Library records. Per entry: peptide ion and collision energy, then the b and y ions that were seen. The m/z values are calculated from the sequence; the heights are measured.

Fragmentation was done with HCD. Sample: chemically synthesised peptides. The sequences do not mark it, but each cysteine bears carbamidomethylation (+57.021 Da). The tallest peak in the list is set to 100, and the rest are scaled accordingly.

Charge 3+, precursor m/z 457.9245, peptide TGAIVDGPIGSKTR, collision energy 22
159.076 18 b2
230.114 27 b3
343.198 11 b4
379.730 3 y7++
408.240 25 y8++
442.266 3 b5
465.754 37 y9++
515.288 100 y10++
548.315 6 y5
557.293 1 b6
571.830 48 y11++
607.349 34 y12++
635.859 22 y13++
758.452 1 y7
815.473 3 y8
930.500 4 y9

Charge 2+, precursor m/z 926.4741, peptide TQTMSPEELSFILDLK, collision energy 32
147.113 8 y1
230.114 100 b2
260.197 18 y2
331.161 53 b3
375.224 12 y3
462.202 3 b4
488.308 19 y4
549.234 7 b5
601.392 12 y5
652.361 7 y11++
695.877 3 y12++
748.460 10 y6
835.492 18 y7
948.576 10 y8
1077.619 10 y9
1206.662 8 y10
1303.714 71 y11
1390.746 34 y12
1521.787 10 y13
1622.835 18 y14

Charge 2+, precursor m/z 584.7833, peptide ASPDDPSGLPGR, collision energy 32
159.076 6 b2
175.119 2 y1
232.140 1 y2
256.129 3 b3
329.193 29 y3
342.195 9 y7++
399.709 5 y8++
442.277 3 y4
486.183 2 b5
499.299 10 y5
505.749 89 y10++
549.265 6 y11++
586.331 13 y6
683.383 100 y7
798.410 21 y8
913.437 16 y9
1010.490 11 y10

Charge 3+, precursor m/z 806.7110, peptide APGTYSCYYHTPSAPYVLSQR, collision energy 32
169.097 12 b2
175.119 7 y1
226.119 7 b3
303.178 1 y2
327.166 6 b4
390.210 6 y3
431.743 10 y7++
467.261 2 y8++
490.230 3 b5
503.294 9 y4
559.304 7 y10++
600.743 7 b10++
602.362 9 y5
609.828 1 y11++
651.266 8 b11++
678.357 2 y12++
737.292 1 b7
765.425 8 y6
778.827 1 b14++
862.478 46 y7
900.356 3 b8
921.436 3 y15++
933.515 9 y8
964.952 7 y16++
1020.547 11 y9
1046.483 5 y17++
1063.419 7 b9
1097.007 4 y18++
1117.600 100 y10
1125.518 12 y19++
1174.044 2 y20++
1200.478 3 b10
1218.648 16 y11
1301.526 3 b11
1355.707 7 y12
1518.770 2 y13

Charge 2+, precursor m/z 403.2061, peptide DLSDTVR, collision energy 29
175.119 7 y1
229.118 10 b2
274.187 2 y2
375.235 22 y3
490.262 13 y4
577.294 100 y5

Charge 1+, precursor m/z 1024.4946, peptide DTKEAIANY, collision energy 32
182.081 13 y1
217.082 6 b2
296.124 12 y2
345.177 14 b3
367.161 3 y3
474.219 59 b4
480.245 1 y4
545.257 100 b5
551.282 1 y5
658.341 32 b6
729.378 16 b7
808.420 5 y7
843.421 7 b8
909.468 2 y8

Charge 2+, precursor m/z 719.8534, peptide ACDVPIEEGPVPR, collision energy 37
175.119 3 y1
232.075 36 b2
272.172 14 y2
347.102 91 b3
446.170 2 b4
468.293 5 y4
497.272 3 y9++
525.314 35 y5
654.357 14 y6
783.400 12 y7
896.484 6 y8
993.536 100 y9
1092.605 6 y10
1207.632 8 y11

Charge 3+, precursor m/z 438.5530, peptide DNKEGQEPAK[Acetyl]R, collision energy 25
175.119 4 y1
230.077 6 b2
257.161 52 y4++
336.651 3 b6++
345.224 5 y2
358.172 1 b3
401.172 6 b7++
416.262 13 y3
487.215 2 b4
513.314 100 y4
542.791 13 y9++
544.236 3 b5
599.812 1 y10++
642.357 10 y5
672.295 11 b6
801.337 5 b7

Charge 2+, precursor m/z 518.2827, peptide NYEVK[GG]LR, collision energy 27
175.119 5 y1
278.114 28 b2
288.203 11 y2
315.208 2 y4++
407.156 19 b3
461.261 14 y6++
506.225 2 b4
530.341 29 y3
629.409 48 y4
748.362 1 b5
758.452 100 y5
921.515 7 y6

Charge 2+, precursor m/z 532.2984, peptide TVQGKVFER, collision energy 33
175.119 27 y1
201.123 35 b2
304.162 5 y2
329.182 9 b3
339.700 4 y5++
368.211 5 y6++
386.203 2 b4
432.240 45 y7++
451.230 23 y3
481.775 20 y8++
514.298 1 b5
550.298 35 y4
613.367 4 b6
678.393 17 y5
735.415 100 y6
863.473 100 y7
889.478 1 b8
962.542 2 y8

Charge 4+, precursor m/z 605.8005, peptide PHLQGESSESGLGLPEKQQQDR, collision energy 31
175.119 7 y1
235.119 15 b2
290.146 1 y2
331.666 3 b6++
343.509 3 y8+++
348.203 5 b3
375.182 3 b7++
401.712 5 y6++
418.204 1 y3
466.233 3 y7++
476.262 9 b4
483.220 3 b9++
514.760 100 y8++
526.736 3 b10++
533.283 4 b5
546.263 8 y4
555.247 4 b11++
571.302 11 y9++
599.812 63 y10++
611.789 1 b12++
640.299 3 b13++
656.354 15 y11++
662.326 15 b6
674.322 9 y5
684.865 36 y12++
728.381 49 y13++
749.358 9 b7
792.902 12 y14++
802.417 7 y6
836.418 12 y15++
879.935 5 y16++
931.459 2 y7
965.432 6 b9
1028.512 25 y8
1052.464 1 b10
1109.486 10 b11
1198.617 2 y10
1279.591 2 b13

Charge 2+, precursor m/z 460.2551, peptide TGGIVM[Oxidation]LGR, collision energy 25
159.076 20 b2
175.119 2 y1
216.098 31 b3
232.140 9 y2
296.168 12 y5++
329.182 21 b4
345.224 11 y3
352.710 5 y6++
381.221 6 y7++
409.731 6 y8++
428.250 11 b5
492.260 37 y4
575.286 1 b6
591.328 100 y5
704.412 8 y6
761.434 25 y7
818.455 14 y8